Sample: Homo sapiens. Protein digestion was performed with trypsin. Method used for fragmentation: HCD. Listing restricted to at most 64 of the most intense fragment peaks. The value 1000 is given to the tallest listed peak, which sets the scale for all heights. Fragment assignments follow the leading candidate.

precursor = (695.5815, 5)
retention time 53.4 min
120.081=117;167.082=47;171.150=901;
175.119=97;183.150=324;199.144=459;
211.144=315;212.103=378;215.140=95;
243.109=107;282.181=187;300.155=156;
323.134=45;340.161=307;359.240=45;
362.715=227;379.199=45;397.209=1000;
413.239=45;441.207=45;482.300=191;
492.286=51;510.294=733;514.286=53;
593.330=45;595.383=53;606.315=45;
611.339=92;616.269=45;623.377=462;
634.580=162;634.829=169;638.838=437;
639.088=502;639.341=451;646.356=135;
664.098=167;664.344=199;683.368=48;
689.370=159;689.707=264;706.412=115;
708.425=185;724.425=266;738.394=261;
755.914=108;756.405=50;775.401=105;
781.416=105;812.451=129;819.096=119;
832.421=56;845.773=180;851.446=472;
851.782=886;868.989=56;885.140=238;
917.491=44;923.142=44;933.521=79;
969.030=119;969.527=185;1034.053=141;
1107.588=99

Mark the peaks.
y1 +R 175.119, y3 +AL 359.240, y7 832.421, y13++ 755.914, y14++ +L 812.451, y15++ +L 868.989, y16++ +E 933.521, y17++ +A 969.030, y17+++ 646.356, y18+++ +E 689.370, y19+++ +F 738.394, y21+++ +NQ 819.096, y22+++ +P 851.446, y23+++ +T 885.140, b2 +VV 199.144, b7 708.425, a2 171.150, internal PLA 282.181, internal LAD 300.155, internal PNQ 340.161, internal PLAD 397.209, internal LADI 413.239, internal TPNQ 441.207, internal PLADI 510.294, internal PNQFE 616.269, internal PLADII 623.377, imm. F 120.081, y18+++ M+1 689.707, y22+++ M+1 851.782, y17++ M+1 969.527

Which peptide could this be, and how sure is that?
VVPLADIITPNQFEAELLSGRKIHSQEEALR
P(correct): 99%

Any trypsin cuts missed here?
2, C-terminal to R21 and K22.